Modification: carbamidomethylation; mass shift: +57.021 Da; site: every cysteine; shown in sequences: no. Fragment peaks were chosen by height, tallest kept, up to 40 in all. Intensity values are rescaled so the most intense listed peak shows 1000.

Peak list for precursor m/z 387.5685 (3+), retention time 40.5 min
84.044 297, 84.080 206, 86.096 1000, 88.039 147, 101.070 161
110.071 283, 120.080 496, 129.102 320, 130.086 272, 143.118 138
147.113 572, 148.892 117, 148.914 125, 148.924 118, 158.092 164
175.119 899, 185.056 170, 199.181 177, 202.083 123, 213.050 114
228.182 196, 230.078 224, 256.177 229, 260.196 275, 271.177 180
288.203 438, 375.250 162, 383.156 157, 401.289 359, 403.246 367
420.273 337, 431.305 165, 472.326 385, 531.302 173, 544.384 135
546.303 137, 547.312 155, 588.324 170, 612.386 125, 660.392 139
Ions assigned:
175.12 → y1
288.20 → y2
401.29 → y3
472.33 → y4
256.18 → b2
403.25 → b3
531.30 → b4
588.32 → b5
158.09 → y1-NH3
271.18 → y2-NH3
612.39 → y6-H2O
120.08 → b2-NH3^2
228.18 → a2
375.25 → a3
84.04 → immonium Q-NH3
86.10 → immonium L/I
101.07 → immonium Q
Call: RVFQGTALLR
Estimated probability: 0.99
Next best: nothing close
Theoretical neutral mass: 1159.6826 Da; Error: +0.9 ppm; Matched intensity: 56%; Cleavages seen: 8 of 9; Precursor neutral mass: 1159.684 Da; Residues whose order the peaks leave open: R1-V2

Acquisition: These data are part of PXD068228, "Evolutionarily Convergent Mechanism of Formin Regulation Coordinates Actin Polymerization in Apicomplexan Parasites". Taxon: Toxoplasma gondii ME49. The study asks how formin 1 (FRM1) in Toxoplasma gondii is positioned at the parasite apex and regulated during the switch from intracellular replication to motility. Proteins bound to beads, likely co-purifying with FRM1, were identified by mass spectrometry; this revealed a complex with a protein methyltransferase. Sample details: strain: ME49; extract: in-gel tryptic digest. Enzymatic digestion was performed using trypsin. Instrument of acquisition: Orbitrap Eclipse.